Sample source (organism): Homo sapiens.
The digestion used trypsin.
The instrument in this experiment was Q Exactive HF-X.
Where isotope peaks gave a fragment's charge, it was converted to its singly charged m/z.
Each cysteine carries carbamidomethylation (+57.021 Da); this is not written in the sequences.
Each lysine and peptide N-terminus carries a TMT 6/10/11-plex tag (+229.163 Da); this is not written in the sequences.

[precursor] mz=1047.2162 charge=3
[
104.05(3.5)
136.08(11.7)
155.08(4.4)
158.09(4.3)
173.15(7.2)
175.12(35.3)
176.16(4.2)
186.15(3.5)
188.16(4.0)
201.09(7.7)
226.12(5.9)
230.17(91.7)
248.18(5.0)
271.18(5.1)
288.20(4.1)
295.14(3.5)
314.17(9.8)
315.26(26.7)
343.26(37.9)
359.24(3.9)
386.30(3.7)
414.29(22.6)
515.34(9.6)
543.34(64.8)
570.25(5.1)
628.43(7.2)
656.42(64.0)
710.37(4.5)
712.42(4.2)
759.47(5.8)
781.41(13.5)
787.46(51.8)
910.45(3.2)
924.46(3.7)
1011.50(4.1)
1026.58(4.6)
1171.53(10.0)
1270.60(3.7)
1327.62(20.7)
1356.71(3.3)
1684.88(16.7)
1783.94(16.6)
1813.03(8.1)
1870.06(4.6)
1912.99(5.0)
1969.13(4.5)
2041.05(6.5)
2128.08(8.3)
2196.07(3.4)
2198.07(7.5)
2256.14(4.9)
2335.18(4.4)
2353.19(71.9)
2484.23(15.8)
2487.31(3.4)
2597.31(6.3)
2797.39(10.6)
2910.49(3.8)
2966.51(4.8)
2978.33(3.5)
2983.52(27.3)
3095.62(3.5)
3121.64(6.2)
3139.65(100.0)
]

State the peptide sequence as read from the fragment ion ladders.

The precursor m/z of 1047.2162 at charge 3+ translates to a neutral mass of 3138.627 Da.

y fragments, read from the C-terminus, starting with one water and one proton (19.018):
y1 175.12: +156.10 = R
y2 288.20: +113.08 = L/I
y3 359.24: +71.04 = A
y ion 710.37: +351.13 = a gap, left open
y ion 781.41: +71.04 = A
y ion 910.45: +129.04 = E
y ion 1011.50: +101.05 = T
y ion 1171.53: +160.03 = C(+57.02)
y ion 1270.60: +99.07 = V
y ion 1327.62: +57.02 = G
y ion 1684.88: +357.26 = K(+229.16)
y ion 1783.94: +99.06 = V
y ion 1912.99: +129.05 = E
y ion 2041.05: +128.06 = perhaps Q, or A + G (order unknown)
y ion 2128.08: +87.03 = S
y ion 2256.14: +128.06 = perhaps Q, or A + G (order unknown)
y ion 2353.19: +97.05 = P
y ion 2484.23: +131.04 = M
y ion 2597.31: +113.08 = L/I
y ion 2797.39: +200.08 = perhaps A + E (order unknown)
MH+ - last y ion: 342.24 = L/I with the terminal +229.16

In the b series, reading runs from the N-terminus and begins at a proton (1.007):
b1 343.26: +342.25 = L/I with the terminal +229.16
b2 414.29: +71.03 = A
b3 543.34: +129.05 = E
b4 656.42: +113.08 = L/I
b5 787.46: +131.04 = M
b ion 1356.71: +569.25 = a gap, left open
b ion 1813.03: +456.32 = perhaps K(+229.16) + V (order unknown)
b ion 1870.06: +57.03 = G
b ion 1969.13: +99.07 = V
b ion 2487.31: +518.18 = a gap, left open

From b 2487.31, y 710.37 and the neutral mass: 57.04 = G
From b 2487.31, y 359.24 and the neutral mass: 294.09 = perhaps F + M(+15.99), or M + Y (order unknown)

These steps get as far as LAELMP<128.06>S<128.06>EVKGVCTEAG<294.09>ALR, leaving the gaps open. L is written for L/I.

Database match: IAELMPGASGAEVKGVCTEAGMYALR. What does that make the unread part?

The gap of 128.06 is GA, calculated 128.059.
The gap of 128.06 is GA, calculated 128.059.
The gap of 294.09 is MY, calculated 294.104.
Peptide mass: 3138.628 Da (calculated).

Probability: 0.99
Peak labels:
ion	m/z
parent	3139.65
cleaved tag	230.17
y21	2353.19
b3	543.34
b4	656.42
b5	787.46
b1	343.26
y1	175.12
a1	315.26
b2	414.29
y12	1327.62
y13	1684.88
y14	1783.94
y22	2484.23
y7	781.41
Imm-Y	136.08
y25	2797.39
y10	1171.53
int AEL	314.17
a3	515.34
y18	2128.08
b14	1813.03
int AE	201.09
a4	628.43
y17	2041.05
y23	2597.31
int PGA	226.12
a5	759.47
y2-NH3	271.18
y15	1912.99
y20	2256.14
b15	1870.06
y6	710.37
b16	1969.13
int PG	155.08
y21-H2O	2335.18
y1-NH3	158.09
y9	1011.50
y2	288.20
y3	359.24
a2	386.30
y11	1270.60
Imm-M	104.05
b21	2487.31
b12	1356.71
y8	910.45